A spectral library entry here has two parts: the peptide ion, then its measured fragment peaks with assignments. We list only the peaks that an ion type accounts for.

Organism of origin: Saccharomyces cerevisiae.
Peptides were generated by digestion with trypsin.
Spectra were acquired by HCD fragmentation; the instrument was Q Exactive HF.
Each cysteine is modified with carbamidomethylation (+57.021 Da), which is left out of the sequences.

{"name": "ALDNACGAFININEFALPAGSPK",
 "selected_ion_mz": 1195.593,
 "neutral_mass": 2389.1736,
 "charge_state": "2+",
 "m_z": [185.13, 230.08, 244.17, 289.10, 301.12, 313.15, 331.20, 370.21, 388.22, 462.20, 468.21, 485.23, 538.30, 556.31, 651.39, 669.40, 740.43, 756.30, 887.50, 1016.54, 1130.57, 1243.68, 1357.70, 1470.80, 1617.86],
 "intensity": [4.5, 4.2, 22.2, 8.6, 9.1, 11.8, 4.9, 5.9, 8.9, 3.7, 4.2, 8.9, 12.9, 100.0, 6.1, 20.0, 14.3, 6.6, 10.0, 3.9, 14.7, 5.0, 17.9, 8.5, 8.0],
 "annotation": ["b2", "internal DN", "y2", "internal ACG", "internal DNA", "internal PAGS", "y3", "y4-H2O", "y4", "internal NEFA", "b5-NH3", "b5", "y6-H2O", "y6", "y7-H2O", "y7", "y8", "b8-NH3", "y9", "y10", "y11", "y12", "y13", "y14", "y15"]}
Match probability: 99%

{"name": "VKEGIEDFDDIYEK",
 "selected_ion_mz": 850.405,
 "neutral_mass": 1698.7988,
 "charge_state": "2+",
 "m_z": [120.08, 129.10, 130.09, 136.08, 147.11, 228.17, 258.14, 276.16, 357.21, 439.22, 493.15, 552.30, 667.33, 782.35, 800.87, 929.42, 1044.44, 1148.50, 1173.49, 1343.59, 1472.63],
 "intensity": [4.3, 100.0, 12.1, 19.0, 13.2, 12.2, 13.7, 7.7, 10.9, 20.2, 4.3, 13.8, 8.5, 6.2, 6.9, 7.8, 6.4, 4.3, 13.4, 15.6, 13.7],
 "annotation": ["immonium F", "y1-H2O", "y1-NH3", "immonium Y", "y1", "b2", "y2-H2O", "y2", "b3", "y3", "internal DFDD", "y4", "y5", "y6", "y13++", "y7", "y8", "b10", "y9", "y11", "y12"]}
Match probability: 99%

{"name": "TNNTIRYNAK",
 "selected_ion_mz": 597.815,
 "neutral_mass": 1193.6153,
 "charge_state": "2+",
 "m_z": [84.08, 87.06, 129.10, 130.09, 147.11, 188.10, 199.07, 216.10, 218.15, 332.19, 495.26, 634.33, 651.36, 700.37, 747.41, 764.44, 865.49, 949.48, 962.50, 977.47, 979.53, 1048.53],
 "intensity": [80.3, 29.5, 70.9, 61.5, 67.0, 27.1, 27.5, 100.0, 46.7, 16.2, 20.4, 22.8, 23.4, 16.6, 24.9, 42.3, 39.6, 20.9, 32.3, 28.0, 84.6, 22.5],
 "annotation": ["immonium K-NH3", "immonium N", "y1-H2O", "y1-NH3", "y1", "a2", "b2-NH3", "b2", "y2", "y3", "y4", "y5-NH3", "y5", "b6", "y6-NH3", "y6", "y7", "a8", "y8-NH3", "b8", "y8", "b9"]}
Match probability: 99%

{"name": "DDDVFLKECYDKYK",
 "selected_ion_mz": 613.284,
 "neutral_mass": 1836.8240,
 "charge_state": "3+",
 "m_z": [129.10, 130.09, 136.08, 147.11, 187.11, 203.07, 215.10, 219.15, 231.06, 233.16, 242.18, 247.14, 261.16, 290.08, 292.16, 310.17, 328.08, 346.09, 362.17, 407.19, 438.27, 553.29, 558.25, 558.75, 567.27, 623.81, 697.35, 716.35, 746.87, 747.37, 876.40, 987.43, 988.41, 1005.43, 1133.53, 1246.62],
 "intensity": [100.0, 15.0, 22.3, 22.7, 25.2, 41.2, 12.3, 7.7, 63.1, 23.1, 7.7, 12.7, 5.6, 5.4, 5.7, 21.6, 8.4, 68.3, 7.7, 5.5, 15.2, 5.9, 5.3, 5.5, 18.2, 13.8, 18.5, 7.3, 5.8, 6.2, 16.8, 12.1, 7.5, 31.3, 22.8, 8.7],
 "annotation": ["y1-H2O", "y1-NH3", "immonium Y", "y1", "internal DV-CO", "a2", "internal DV", "internal VF-CO", "b2", "internal FL-CO", "internal LK", "internal VF", "internal FL", "internal EC", "y2-H2O", "y2", "b3-H2O", "b3", "internal DVF", "internal YDK", "y3", "y4", "y8-H2O++", "y8-NH3++", "y8++", "y9++", "y10++", "y5", "y11++", "y11++ isotope", "y6", "y7-H2O", "y7-NH3", "y7", "y8", "y9"]}
Match probability: 99%

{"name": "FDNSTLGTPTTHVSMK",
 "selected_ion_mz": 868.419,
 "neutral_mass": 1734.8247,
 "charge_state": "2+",
 "m_z": [120.08, 129.10, 130.09, 147.11, 174.09, 202.08, 235.11, 263.10, 278.15, 365.19, 377.14, 437.21, 464.25, 536.28, 547.22, 601.31, 623.31, 900.46, 1001.50, 1040.51, 1058.53, 1171.62],
 "intensity": [65.4, 28.9, 11.0, 21.4, 9.7, 14.0, 18.3, 50.3, 10.6, 28.1, 28.4, 15.9, 19.6, 14.9, 12.8, 33.2, 12.5, 100.0, 25.3, 24.9, 87.6, 41.9],
 "annotation": ["immonium F", "y1-H2O", "y1-NH3", "y1", "internal NS-CO", "internal NS", "a2", "b2", "y2", "y3", "b3", "internal PTTH", "y4", "internal PTTHV", "b5-H2O", "y5", "internal PTTHVS", "y8", "y9", "y10-H2O", "y10", "y11"]}
Match probability: 99%

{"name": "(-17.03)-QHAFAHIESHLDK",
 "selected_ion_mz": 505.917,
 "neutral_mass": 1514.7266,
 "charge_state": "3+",
 "m_z": [110.07, 120.08, 129.10, 130.09, 147.11, 181.11, 191.12, 209.10, 219.11, 221.10, 223.16, 225.10, 245.11, 249.10, 251.15, 262.14, 320.14, 336.13, 338.15, 354.14, 356.17, 366.17, 375.23, 427.21, 439.21, 467.20, 489.75, 512.29, 538.24, 599.31, 647.31, 675.30, 710.35, 728.36, 841.45, 917.42, 986.44],
 "intensity": [100.0, 19.6, 45.7, 25.6, 29.1, 4.7, 8.5, 9.3, 7.0, 49.2, 6.1, 7.3, 4.8, 61.0, 6.9, 20.6, 31.7, 7.8, 7.5, 8.1, 5.9, 4.9, 9.0, 4.9, 13.6, 30.0, 8.0, 5.5, 20.2, 11.5, 9.1, 14.1, 4.7, 13.5, 11.1, 4.7, 5.6],
 "annotation": ["immonium H", "immonium F", "y1-H2O", "y1-NH3", "y1", "internal HA-CO", "internal AF-CO", "internal HA", "internal AF", "a2", "internal HI-CO", "b4-H2O++", "y2-NH3", "b2", "internal HI", "y2", "b3", "internal ESH-H2O", "b6++", "internal ESH", "y6-NH3++", "internal HLD", "y3", "internal HAFA", "a4", "b4", "y8++", "y4", "b5", "y5", "a6", "b6", "y6-H2O", "y6", "y7", "b8", "b9-H2O"]}
Match probability: 99%